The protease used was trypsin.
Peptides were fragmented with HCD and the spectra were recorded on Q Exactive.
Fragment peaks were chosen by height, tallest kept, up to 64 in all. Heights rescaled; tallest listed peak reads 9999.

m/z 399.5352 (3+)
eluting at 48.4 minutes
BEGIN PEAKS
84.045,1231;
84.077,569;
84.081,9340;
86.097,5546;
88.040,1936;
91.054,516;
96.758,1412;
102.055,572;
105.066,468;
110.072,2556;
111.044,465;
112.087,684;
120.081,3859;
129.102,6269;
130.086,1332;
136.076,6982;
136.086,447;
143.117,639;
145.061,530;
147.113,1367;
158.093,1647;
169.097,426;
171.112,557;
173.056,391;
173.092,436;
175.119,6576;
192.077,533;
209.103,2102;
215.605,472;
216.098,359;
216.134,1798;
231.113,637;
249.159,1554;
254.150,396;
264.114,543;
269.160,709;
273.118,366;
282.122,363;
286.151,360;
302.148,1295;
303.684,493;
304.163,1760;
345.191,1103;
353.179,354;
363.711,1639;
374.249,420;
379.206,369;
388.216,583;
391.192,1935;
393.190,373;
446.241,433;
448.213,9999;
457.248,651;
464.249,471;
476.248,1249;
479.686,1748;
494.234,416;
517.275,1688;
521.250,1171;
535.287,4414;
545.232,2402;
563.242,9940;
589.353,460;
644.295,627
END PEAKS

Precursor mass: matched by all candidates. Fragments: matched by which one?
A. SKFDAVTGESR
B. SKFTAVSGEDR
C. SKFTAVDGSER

Answer: C, SKFTAVDGSER. A count of matched b and y ions gives 4 for A, 6 for B and 9 for C.

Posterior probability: 99%
Fragment annotation: y(1) (175.119) | y(2) (304.163) | y(3) (391.192) | y(4) (448.213) | y(5) (563.242) | y(5)(2+) (282.122) | b(2) (216.134) | b(4) (464.249) | b(5) (535.287) | y(1)-17 (158.093) | y(2)-18 (286.151) | y(4)-18(2+) (215.605) | y(4)-17(2+) (216.098) | y(5)-18 (545.232) | y(5)-18(2+) (273.118) | y(6)-18 (644.295) | b(3)-18 (345.191) | b(4)-18 (446.241) | b(5)-18 (517.275) | internal AV-28 (143.117) | internal GS (145.061) | internal AV (171.112) | internal DG (173.056) | internal TA (173.092) | immonium E-18 (84.045) | immonium K-17 (84.081) | immonium D (88.040) | immonium E (102.055) | immonium R-17 (112.087) | immonium F (120.081)